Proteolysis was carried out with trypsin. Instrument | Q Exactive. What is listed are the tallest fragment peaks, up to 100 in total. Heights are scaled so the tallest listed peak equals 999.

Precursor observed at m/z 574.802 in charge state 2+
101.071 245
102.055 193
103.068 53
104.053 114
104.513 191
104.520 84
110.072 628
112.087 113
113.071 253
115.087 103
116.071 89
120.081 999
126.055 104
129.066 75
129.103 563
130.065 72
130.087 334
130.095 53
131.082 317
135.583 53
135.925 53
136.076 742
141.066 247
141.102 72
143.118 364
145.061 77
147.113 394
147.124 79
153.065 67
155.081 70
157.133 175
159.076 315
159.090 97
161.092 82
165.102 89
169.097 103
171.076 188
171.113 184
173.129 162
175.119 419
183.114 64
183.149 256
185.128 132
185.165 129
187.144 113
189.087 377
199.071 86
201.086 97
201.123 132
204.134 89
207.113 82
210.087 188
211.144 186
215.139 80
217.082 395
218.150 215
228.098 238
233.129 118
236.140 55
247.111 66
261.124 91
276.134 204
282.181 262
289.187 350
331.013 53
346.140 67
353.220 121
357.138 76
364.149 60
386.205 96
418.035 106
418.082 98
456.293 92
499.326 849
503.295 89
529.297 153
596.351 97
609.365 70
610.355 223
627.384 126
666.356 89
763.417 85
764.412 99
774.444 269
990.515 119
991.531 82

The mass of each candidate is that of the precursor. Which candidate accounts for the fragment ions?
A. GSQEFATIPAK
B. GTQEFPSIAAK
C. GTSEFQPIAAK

C
Totals of matched b and y ions: 3 for A, 5 for B and 8 for C.

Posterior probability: 0.99
Annotated peaks: Imm-F at 120.081, y5 at 499.326, y1-H2O at 129.103, y1 at 147.113, y3 at 289.187, y1-NH3 at 130.087, a2 at 131.082, b2 at 159.076, y7 at 774.444, PIA internal at 282.181, b2-H2O at 141.066, Imm-Q at 101.071, b3-H2O at 228.098, y6-NH3 at 610.355, y2 at 218.150, Imm-E at 102.055, y2-NH3 at 201.123, y6 at 627.384, PIAA internal at 353.220, y9 at 990.515, b4-H2O at 357.138, SEF-H2O internal at 346.140, SEF internal at 364.149